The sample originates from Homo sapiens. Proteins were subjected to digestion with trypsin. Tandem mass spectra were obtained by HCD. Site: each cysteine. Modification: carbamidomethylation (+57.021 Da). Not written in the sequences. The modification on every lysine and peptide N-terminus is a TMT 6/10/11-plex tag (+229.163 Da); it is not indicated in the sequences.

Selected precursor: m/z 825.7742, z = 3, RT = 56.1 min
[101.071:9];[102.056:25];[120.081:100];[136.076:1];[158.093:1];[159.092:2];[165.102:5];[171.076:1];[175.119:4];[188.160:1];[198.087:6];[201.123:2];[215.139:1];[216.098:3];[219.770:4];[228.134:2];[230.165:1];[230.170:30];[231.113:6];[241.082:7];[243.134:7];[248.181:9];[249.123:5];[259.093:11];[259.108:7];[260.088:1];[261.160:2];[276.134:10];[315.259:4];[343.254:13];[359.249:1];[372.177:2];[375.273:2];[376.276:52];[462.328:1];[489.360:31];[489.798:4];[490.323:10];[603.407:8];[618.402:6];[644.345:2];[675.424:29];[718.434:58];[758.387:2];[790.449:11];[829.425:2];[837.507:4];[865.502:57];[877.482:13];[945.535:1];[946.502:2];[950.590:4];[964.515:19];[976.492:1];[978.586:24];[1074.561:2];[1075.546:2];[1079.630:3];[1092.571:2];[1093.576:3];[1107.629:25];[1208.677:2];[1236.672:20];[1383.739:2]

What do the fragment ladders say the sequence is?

The 3+ precursor ion, m/z 825.7742, has neutral mass 2474.301 Da.

y ions: C-terminus first, starting mass water plus a proton (19.018):
y1 376.276: +357.258 = K(+229.16)
y2 489.360: +113.084 = L/I
y3 618.402: +129.042 = E
y4 675.424: +57.022 = G
y5 790.449: +115.025 = D
y6 877.482: +87.033 = S
y7 964.515: +87.033 = S
y8 1092.571: +128.056 = Q
Intact peptide (MH+) less the final y ion: 1382.74 = a stretch of undetermined residues

The b series is read from the N-terminus and starts from a proton (1.007):
b1 343.254: +342.247 = L/I with the terminal +229.16
b2 490.323: +147.069 = F
b3 603.407: +113.084 = L/I
b4 718.434: +115.027 = D
b5 865.502: +147.068 = F
b6 978.586: +113.084 = L/I
b7 1107.629: +129.043 = E
b8 1236.672: +129.043 = E
b9 1383.739: +147.067 = F

Peptide match LFLDFLEEFQSSDGEIK; calc. mass 2474.299 Da. These steps cannot tell L from I.

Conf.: 0.99
Marked peaks: y1 +K 376.276; y2 +I 489.360; y3 +E 618.402; y4 +G 675.424; y5 +D 790.449; y6 +S 877.482; y7 +S 964.515; y8 +Q 1092.571; b1 +L 343.254; b2 +F 490.323; b3 +L 603.407; b4 +D 718.434; b5 +F 865.502; b6 +L 978.586; b7 +E 1107.629; b8 +E 1236.672; b9 +F 1383.739; y1-NH3 359.249; y7-H2O 946.502; y8-H2O 1074.561; y8-NH3 1075.546; a1 315.259; a2 462.328; a5 837.507; a6 950.590; a7 1079.630; a8 1208.677; internal QS-H2O 198.087; internal LE-CO 215.139; internal QS 216.098; internal EE-H2O 241.082; internal LE 243.134; internal EE 259.093; internal SDG 260.088; internal FL 261.160; internal FQ 276.134; internal LEE 372.177; imm Q 101.071; imm E 102.056; imm F 120.081; intact tag 230.170
Apparently also in the isolation window: GDLENAFLNLVQCIQNKPLYFADR [z=4] - y1 175.119; b4 644.345; b5 758.387; b6 829.425; b7 976.492